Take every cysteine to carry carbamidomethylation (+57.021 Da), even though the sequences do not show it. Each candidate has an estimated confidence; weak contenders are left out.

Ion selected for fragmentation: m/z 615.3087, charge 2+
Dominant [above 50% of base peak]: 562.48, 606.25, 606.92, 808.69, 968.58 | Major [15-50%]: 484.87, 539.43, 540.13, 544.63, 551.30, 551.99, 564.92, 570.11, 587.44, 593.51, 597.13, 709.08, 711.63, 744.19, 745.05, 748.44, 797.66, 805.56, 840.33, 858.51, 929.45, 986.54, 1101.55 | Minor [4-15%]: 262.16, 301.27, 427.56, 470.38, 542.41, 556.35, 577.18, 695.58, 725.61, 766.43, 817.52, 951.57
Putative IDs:
#1 TCYGRKYGPK (very strong)
Elemental formula: C54H84N16O15S
Theoretical neutral mass: 1228.6023 Da
Precursor mass error: +0.5 ppm
Backbone bonds with an ion: 7 of 9
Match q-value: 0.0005
Source protein: Cysteine and glycine-rich protein 3 (CSRP3, A0A6J0SQ70)
Protein's organism: Pogona vitticeps
Measured neutral mass: 1228.603 Da
Peak labels: 262.16 is b2, 301.27 is y3, 484.87 is y8++ or b8-H2O++, 542.41 is b9++, 564.92 is y9++, 606.25 is precursor-H2O++, 748.44 is y6 or b6-H2O, 766.43 is b6, 805.56 is y7, 929.45 is b7, 951.57 is y8-NH3, 968.58 is y8, 986.54 is b8

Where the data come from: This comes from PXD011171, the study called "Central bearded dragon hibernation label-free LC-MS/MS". Species of origin: Pogona vitticeps. Digestion enzyme: trypsin. Instrument: Orbitrap Fusion Lumos. Fragment m/z values are accurate only to about 0.5.